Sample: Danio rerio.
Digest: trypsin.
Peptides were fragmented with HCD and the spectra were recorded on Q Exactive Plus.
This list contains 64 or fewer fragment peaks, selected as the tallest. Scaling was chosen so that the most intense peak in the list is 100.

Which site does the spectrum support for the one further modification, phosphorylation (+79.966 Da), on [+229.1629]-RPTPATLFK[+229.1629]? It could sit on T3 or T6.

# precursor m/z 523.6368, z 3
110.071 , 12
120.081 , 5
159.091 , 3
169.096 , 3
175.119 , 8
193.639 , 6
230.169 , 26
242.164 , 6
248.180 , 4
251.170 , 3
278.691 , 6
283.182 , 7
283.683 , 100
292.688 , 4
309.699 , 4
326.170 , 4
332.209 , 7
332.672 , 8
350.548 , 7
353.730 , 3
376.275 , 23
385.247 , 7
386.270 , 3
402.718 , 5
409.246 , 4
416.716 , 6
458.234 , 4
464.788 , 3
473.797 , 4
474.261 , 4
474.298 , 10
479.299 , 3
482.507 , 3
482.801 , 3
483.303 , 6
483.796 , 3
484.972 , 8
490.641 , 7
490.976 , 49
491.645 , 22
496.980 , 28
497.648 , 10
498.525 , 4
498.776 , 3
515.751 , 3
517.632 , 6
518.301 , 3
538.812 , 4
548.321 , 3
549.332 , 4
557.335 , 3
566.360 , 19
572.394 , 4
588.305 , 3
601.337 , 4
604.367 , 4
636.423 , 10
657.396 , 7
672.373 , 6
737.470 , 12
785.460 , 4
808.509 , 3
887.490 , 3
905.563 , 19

The modification resides on T3; written in full, [+229.1629]-RPT[+79.9663]PATLFK[+229.1629]. The observation of b3(2+) at 332.672, y4 at 737.470 and y6 at 905.563 is consistent with T3 and inconsistent with T6.

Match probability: 99%
Assignments:
mz,ion
120.081,immonium F
169.096,internal-PA
193.639,b1(2+)
230.169,cleaved tag
242.164,b2(2+)
283.683,b3-H3PO4(2+)
332.209,b4-H3PO4(2+)
332.672,b3(2+)
376.275,y1
386.270,b1
416.716,b5(2+)
458.234,b6-H2O(2+)
490.976,p-H3PO4(3+)
517.632,p-H2O(3+)
566.360,b3-H3PO4
588.305,b8-H2O(2+)
636.423,y3
737.470,y4
808.509,y5
905.563,y6